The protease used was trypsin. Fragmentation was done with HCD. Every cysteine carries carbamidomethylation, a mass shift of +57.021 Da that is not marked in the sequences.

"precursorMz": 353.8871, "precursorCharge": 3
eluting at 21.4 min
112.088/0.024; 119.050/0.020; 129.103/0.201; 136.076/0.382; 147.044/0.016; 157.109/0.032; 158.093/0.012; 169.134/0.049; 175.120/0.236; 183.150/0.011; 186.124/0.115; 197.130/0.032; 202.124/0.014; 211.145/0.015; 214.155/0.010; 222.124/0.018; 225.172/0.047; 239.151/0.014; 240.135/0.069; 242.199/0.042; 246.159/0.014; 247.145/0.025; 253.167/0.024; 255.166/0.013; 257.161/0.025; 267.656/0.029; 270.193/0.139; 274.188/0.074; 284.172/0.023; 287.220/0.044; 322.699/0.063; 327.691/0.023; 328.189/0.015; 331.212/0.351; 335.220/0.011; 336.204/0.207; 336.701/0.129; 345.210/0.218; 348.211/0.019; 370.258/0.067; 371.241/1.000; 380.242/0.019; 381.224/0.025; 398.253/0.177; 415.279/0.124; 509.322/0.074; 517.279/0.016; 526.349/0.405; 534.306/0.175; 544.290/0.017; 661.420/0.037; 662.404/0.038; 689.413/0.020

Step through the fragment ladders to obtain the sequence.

In neutral form, the 3+ precursor at m/z 353.8871 has a mass of 1058.639 Da.

y-ion ladder, read starting at the C-terminus, from H2O plus a proton (19.018):
y1 175.120: +156.102 = R
y2 274.188: +99.068 = V
y3 371.241: +97.053 = P
y4 534.306: +163.065 = Y
y5 662.404: +128.098 = K
MH+ - last y ion: 397.24 = an open gap

We read the b series from the N-terminus, starting from a proton (1.007):
b2 270.193: +269.186 = possibly L/I + R
b3 398.253: +128.060 = Q
b4 526.349: +128.096 = K
b5 689.413: +163.064 = Y
(MH+ - H2O) less the final b ion: 352.22 = an open gap

These singly charged ions give only part of the sequence: [269.186]QKYPVR.

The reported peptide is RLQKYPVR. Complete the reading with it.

RL accounts for the 269.186 gap (calc. 269.185).
Total: 1058.635 Da calculated, 1058.639 Da from the precursor.

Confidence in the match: firm
Peaks accounted for:
* 371.241 = y3
* 526.349 = b4
* 136.076 = imm(Y)
* 175.120 = y1
* 345.210 = b5++
* 336.204 = b5-H2O++
* 398.253 = b3
* 534.306 = y4
* 270.193 = b2
* 186.124 = y3++
* 509.322 = b4-NH3
* 274.188 = y2
* 370.258 = a3
* 169.134 = internal PV-CO
* 242.199 = a2
* 662.404 = y5
* 661.420 = a5
* 197.130 = internal PV
* 157.109 = y1-H2O
* 267.656 = y4++
* 381.224 = b3-NH3
* 257.161 = y2-NH3
* 253.167 = b2-NH3
* 112.088 = imm(R-NH3)
* 689.413 = b5
* 380.242 = b3-H2O
* 348.211 = precursor-NH3+++
* 517.279 = y4-NH3
* 255.166 = b4-NH3++
* 158.093 = y1-NH3